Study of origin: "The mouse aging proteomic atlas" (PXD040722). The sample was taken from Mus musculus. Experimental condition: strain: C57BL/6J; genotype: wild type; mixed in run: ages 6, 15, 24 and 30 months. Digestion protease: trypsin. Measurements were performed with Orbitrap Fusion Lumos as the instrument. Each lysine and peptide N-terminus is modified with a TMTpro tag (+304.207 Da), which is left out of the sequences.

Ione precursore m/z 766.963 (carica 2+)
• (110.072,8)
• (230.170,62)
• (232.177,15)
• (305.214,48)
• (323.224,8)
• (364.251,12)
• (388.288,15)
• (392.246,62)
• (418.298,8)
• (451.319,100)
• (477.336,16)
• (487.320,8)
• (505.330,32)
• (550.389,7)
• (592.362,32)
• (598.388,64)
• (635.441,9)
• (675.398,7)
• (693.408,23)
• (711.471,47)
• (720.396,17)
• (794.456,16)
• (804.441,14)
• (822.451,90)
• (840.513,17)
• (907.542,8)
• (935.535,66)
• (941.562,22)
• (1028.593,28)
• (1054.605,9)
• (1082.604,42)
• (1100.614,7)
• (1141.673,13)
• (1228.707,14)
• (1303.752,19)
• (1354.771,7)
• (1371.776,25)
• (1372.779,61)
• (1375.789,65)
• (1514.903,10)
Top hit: SLSTELFK
P(correct): 0.50
Also possible: SLSTEIFK - 0.50
Peak annotations, assuming the first: 305.214 intact tag, 364.251 a1, 392.246 b1, 451.319 y1, 477.336 a2, 487.320 b2-H2O, 505.330 b2, 592.362 b3, 598.388 y2, 675.398 b4-H2O, 693.408 b4, 711.471 y3, 794.456 a5, 804.441 b5-H2O, 822.451 b5, 840.513 y4, 907.542 a6, 935.535 b6, 941.562 y5, 1028.593 y6, 1054.605 a7, 1082.604 b7, 1141.673 y7